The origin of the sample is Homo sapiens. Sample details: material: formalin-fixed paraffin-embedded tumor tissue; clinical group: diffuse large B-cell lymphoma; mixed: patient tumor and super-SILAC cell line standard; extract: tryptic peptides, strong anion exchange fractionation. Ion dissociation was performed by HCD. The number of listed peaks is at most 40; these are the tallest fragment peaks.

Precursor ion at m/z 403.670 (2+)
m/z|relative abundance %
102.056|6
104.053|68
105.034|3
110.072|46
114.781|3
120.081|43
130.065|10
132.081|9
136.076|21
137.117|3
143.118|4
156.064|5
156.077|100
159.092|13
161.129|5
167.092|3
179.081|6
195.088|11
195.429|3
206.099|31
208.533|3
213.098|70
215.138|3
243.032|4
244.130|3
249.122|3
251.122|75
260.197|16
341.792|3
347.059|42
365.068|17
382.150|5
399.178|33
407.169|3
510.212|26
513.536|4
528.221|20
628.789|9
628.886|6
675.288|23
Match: MFEWGH (0.99)
Modifications: none | Chemical formula: C38H47N9O9S | Calculated mass: 805.3217 Da | Taxon: Homo sapiens | Precursor neutral mass: 805.325 Da | Residues whose order the peaks leave open: none
Peaks accounted for: 102.056 [imm. E] | 104.053 [imm. M] | 110.072 [imm. H] | 120.081 [imm. F] | 156.077 [y1+] | 159.092 [imm. W] | 195.088 [y2-H2O+] | 213.098 [y2+] | 251.122 [a2+] | 399.178 [y3+] | 510.212 [y4-H2O+] | 528.221 [y4+] | 675.288 [y5+]